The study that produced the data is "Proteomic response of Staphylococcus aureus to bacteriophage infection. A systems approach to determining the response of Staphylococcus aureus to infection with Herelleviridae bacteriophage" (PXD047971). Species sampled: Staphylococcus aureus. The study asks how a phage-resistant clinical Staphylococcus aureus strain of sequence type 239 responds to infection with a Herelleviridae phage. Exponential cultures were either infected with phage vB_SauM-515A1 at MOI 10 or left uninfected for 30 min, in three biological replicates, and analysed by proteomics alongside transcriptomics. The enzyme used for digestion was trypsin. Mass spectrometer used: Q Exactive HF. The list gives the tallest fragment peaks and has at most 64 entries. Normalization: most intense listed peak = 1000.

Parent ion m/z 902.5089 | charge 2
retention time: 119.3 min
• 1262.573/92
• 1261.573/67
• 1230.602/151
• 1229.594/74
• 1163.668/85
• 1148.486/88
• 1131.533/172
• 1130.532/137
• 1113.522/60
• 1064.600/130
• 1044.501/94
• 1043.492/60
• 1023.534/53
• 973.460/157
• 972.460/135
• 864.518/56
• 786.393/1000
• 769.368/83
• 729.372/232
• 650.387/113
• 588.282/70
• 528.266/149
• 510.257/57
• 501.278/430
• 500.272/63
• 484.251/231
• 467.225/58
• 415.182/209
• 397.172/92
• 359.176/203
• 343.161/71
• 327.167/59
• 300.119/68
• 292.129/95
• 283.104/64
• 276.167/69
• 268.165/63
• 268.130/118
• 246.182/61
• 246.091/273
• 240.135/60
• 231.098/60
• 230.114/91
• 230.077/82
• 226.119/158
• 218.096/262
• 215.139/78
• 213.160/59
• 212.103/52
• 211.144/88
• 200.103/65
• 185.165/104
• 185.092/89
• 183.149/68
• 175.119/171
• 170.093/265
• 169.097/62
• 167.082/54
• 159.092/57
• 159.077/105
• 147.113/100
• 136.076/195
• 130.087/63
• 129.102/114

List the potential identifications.
IPSTEIVAETIYQIVK
P(correct): 99%
Other candidates: none

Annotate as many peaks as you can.
147.113 → y1
246.182 → y2
650.387 → y5
864.518 → y7
1064.600 → y9
1163.668 → y10
211.144 → b2
528.266 → b5
129.102 → y1-H2O
130.087 → y1-NH3
510.257 → b5-H2O
1023.534 → b10-H2O
183.149 → a2
500.272 → a5
136.076 → imm Y
Looks chimeric with: NMITGAAQMDGGILVVSAADGPMPQTR, charge 3, m/z 901.11; its peaks: y1 175.119, b2 246.091, y2 276.167, b3 359.176, y4 501.278, b6 588.282, y6 729.372, y7 786.393, y9 972.460, y10 1043.492, y11 1130.532, y12 1229.594